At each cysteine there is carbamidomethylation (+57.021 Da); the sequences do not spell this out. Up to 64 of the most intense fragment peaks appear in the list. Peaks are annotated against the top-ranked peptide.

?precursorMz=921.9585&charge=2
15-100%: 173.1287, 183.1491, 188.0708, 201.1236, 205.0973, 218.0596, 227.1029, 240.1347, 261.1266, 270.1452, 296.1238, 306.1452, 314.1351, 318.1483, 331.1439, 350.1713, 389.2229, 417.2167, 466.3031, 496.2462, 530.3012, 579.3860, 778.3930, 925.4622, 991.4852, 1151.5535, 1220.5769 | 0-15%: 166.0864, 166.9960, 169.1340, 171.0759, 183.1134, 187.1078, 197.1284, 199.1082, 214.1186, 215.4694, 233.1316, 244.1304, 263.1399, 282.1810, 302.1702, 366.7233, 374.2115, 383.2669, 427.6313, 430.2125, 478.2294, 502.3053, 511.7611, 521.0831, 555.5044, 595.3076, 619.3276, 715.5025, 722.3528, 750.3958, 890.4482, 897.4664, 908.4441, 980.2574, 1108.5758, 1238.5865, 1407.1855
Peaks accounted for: y1 +W (205.0973), y2 +T (306.1452), b2 +GC (218.0596), b3 +L (331.1439), b4 +V (430.2125), b7 +KGY (778.3930), b8 +F (925.4622), b9^2 +P (511.7611), b10 +E (1151.5535), b11 +S (1238.5865), b11-H2O (1220.5769), a7 (750.3958), a8 (897.4664), int. PES-H2O (296.1238), int. TVT (302.1702), int. PES (314.1351)
Peptide call: GCLVKGYFPESVTVTW
Confidence: 99%
Mods: only the fixed ones
Molecular formula: C86H127N19O24S
Calculated monoisotopic mass: 1841.9022 Da
Mass error: +0.1 ppm
Matched intensity: 42%
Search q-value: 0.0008
Order not shown by the fragments: G1-C2, K5-Y7, V12-V14

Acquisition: The sample was prepared from Caenorhabditis elegans. Recorded for this sample: strain: syp-4::ha(ie29); gfp::cosa-1(meIs8); genotype: HA-tagged SYP-4, GFP-tagged COSA-1; material: meiotic nuclei from germline; time: young adult (48 hours after L1); medium: peptone-enriched nematode growth medium with E. coli OP50; treatment: bait: anti-HA antibody (SYP-4::HA); extract: anti-HA immunoprecipitation, in-gel digestion. Protein cleavage by chymotrypsin.